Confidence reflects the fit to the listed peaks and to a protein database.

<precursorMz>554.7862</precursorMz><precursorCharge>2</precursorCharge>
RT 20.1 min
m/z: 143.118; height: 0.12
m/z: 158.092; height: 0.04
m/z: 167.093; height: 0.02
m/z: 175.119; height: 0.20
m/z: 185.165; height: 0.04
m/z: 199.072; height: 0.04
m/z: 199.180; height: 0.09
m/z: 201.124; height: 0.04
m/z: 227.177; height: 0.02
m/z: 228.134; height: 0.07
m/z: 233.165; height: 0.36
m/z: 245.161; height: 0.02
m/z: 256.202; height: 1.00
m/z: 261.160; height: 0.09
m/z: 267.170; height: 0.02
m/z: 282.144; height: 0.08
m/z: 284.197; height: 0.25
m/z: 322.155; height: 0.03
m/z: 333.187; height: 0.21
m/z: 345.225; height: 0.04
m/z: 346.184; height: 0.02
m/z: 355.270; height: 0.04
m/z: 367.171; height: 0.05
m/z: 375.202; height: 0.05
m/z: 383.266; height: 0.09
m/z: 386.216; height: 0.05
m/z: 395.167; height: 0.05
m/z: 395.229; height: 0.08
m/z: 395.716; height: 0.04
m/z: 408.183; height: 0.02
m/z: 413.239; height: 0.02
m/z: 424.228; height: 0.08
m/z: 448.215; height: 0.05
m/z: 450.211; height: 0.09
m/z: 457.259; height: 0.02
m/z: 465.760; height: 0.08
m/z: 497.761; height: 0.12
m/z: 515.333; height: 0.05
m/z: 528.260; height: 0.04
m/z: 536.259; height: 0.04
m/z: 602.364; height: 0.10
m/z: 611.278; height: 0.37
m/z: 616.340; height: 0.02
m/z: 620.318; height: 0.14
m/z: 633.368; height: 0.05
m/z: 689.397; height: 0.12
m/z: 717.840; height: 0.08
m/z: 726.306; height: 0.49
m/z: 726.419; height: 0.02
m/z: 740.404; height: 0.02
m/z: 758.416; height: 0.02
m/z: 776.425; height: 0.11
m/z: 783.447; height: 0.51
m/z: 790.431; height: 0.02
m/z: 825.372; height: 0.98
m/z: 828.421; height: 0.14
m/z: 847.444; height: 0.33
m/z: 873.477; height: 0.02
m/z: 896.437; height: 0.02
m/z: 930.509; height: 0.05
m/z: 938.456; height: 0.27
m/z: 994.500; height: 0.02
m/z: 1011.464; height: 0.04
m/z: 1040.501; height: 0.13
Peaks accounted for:
175.119 → y(1)+
333.187 → y(3)+
448.215 → y(4)+
611.278 → y(5)+
726.306 → y(6)+
825.372 → y(7)+
938.456 → y(8)+
284.197 → b(2)+
383.266 → b(3)+
158.092 → y(1)-NH3+
267.170 → b(2)-NH3+
143.118 → a(1)+
256.202 → a(2)+
355.270 → a(3)+
Top hit: (+42.01)-KLVDYDSAR
Certainty: high, 90%
Other candidates: K(+42.01)LVDYDSAR - very low, 10%
Chemical formula: C48H77N13O17
Calculated monoisotopic mass: 1107.5560 Da
Intensity explained: 52%
Bonds covered: 7 of 8
Measured neutral mass: 1107.558 Da
Order not shown by the fragments: S7-A8

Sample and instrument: The biological source of the sample is Homo sapiens. Recorded for this sample: run type: fraction series; strain: Jurkat; material: cell lysate; extract: ubiquitinated peptides (COFRADIC enrichment); method: Q Exactive. Protein digestion was performed with trypsin. Fragmentation type: HCD.